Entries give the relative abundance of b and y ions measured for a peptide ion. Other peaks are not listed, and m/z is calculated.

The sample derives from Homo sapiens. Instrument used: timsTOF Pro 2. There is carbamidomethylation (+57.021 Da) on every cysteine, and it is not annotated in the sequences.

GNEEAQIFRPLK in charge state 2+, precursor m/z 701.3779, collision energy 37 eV
- 301.1143	483 [b3+]
- 501.1940	418 [b5+]
- 513.3508	1000 [y4+]
- 629.2526	349 [b6+]
- 660.4191	621 [y5+]
- 742.3366	521 [b7+]
- 773.5032	332 [y6+]
- 901.5618	405 [y7+]
- 972.5989	724 [y8+]
- 1045.5061	470 [b9+]
- 1101.6415	470 [y9+]
- 1230.6841	483 [y10+]
- 1255.6429	448 [b11+]

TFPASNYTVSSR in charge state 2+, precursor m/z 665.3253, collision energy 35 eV
- 504.2453	672 [b5+]
- 549.2991	1000 [y5+]
- 712.3624	604 [y6+]
- 826.4053	418 [y7+]
- 913.4374	545 [y8+]
- 984.4745	687 [y9+]
- 1081.5272	575 [y10+]
- 1155.5317	836 [b11+]

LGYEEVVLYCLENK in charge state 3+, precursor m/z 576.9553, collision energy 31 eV
- 390.1983	411 [y3+]
- 463.2187	352 [b4+]
- 503.2824	530 [y4+]
- 592.2613	539 [b5+]
- 663.3130	461 [y5+]
- 691.3297	237 [b6+]
- 790.3981	1000 [b7+]
- 826.3763	393 [y6+]
- 939.4604	543 [y7+]
- 1137.5973	311 [y9+]